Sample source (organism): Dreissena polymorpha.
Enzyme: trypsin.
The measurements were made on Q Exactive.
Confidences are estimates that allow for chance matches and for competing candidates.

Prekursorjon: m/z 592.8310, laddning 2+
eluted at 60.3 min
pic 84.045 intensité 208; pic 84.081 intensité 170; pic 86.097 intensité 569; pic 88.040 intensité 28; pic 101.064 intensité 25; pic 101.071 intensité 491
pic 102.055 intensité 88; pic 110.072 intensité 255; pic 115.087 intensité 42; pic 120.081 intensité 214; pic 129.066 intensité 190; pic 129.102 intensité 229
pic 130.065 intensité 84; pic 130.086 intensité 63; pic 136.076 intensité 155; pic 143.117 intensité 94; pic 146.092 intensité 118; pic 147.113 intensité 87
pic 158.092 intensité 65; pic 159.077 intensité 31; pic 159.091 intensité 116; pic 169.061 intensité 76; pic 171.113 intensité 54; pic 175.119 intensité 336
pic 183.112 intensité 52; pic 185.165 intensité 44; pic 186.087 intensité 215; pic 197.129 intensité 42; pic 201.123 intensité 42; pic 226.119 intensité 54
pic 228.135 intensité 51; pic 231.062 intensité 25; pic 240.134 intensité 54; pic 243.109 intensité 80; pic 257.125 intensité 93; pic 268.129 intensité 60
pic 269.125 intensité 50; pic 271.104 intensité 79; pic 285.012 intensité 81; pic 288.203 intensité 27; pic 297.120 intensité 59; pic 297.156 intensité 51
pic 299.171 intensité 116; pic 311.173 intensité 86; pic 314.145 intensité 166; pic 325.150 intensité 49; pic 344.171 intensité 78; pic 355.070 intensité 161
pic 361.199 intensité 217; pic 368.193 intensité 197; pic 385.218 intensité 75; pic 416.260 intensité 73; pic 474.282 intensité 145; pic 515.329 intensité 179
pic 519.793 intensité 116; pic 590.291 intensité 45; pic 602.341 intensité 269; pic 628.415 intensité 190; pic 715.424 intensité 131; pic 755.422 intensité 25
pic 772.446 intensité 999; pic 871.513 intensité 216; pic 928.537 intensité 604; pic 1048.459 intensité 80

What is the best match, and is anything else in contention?
* AGQGVGIQIWR, 99%

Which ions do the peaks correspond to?
772.446 (y6+); 928.537 (y8+); 86.097 (Imm-L/I); 101.071 (a2+); 175.119 (y1+); 602.341 (y4+); 361.199 (y2+); 871.513 (y7+); 186.087 (int(GQ)); 84.045 (Imm-Q-NH3); 129.066 (b2+); 314.145 (b4+); 474.282 (y3+); 715.424 (y5+); 159.091 (Imm-W); 299.171 (int(GIQ)); 143.117 (int(GI-CO)); 257.125 (b3+); 243.109 (int(GQG)); 344.171 (y2-NH3+); 158.092 (y1-NH3+); 297.120 (b4-NH3+); 171.113 (int(GI)); 755.422 (y6-NH3+)
Another precursor seems to contribute: KPNSYIDDDVIVQLR, 3+, precursor 592.32. Ions: 288.203 (y2+); 416.260 (y3+); 515.329 (y4+); 590.291 (b5+); 628.415 (y5+); 1048.459 (b9+)